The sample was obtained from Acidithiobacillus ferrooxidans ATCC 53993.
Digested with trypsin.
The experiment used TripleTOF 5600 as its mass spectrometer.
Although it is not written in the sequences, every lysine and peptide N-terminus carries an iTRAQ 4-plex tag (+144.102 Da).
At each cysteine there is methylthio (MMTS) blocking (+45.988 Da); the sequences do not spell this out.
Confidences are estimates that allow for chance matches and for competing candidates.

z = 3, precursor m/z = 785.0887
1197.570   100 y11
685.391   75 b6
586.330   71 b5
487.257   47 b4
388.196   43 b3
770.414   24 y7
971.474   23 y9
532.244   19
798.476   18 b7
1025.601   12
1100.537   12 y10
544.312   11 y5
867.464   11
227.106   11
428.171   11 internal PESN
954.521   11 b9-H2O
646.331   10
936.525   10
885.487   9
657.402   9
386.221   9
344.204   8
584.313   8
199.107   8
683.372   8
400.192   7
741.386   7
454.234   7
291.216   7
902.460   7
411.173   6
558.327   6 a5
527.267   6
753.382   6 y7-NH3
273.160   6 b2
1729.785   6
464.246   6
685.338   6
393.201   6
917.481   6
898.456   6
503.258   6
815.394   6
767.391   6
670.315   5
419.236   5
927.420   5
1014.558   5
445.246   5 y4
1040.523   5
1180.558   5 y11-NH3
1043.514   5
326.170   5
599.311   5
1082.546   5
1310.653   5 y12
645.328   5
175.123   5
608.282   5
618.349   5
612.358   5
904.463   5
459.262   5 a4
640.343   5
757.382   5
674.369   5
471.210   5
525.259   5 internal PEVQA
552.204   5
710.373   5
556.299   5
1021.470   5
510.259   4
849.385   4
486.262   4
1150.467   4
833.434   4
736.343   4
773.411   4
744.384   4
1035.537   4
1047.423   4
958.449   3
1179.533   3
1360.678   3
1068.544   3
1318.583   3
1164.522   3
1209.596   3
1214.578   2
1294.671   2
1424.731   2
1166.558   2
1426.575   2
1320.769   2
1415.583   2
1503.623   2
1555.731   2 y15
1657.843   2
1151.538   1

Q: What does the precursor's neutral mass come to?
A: 2352.244 Da [(m/z − 1.00728) × 3].

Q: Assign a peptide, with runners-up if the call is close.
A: GADVVVISSAIPESNPEVQAAR
Confidence: 0.99
Lower-ranked matches: none

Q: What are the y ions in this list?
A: y4, y5, y7, y9, y10, y11, y12 and y15.

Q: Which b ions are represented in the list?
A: b2, b3, b4, b5, b6 and b7.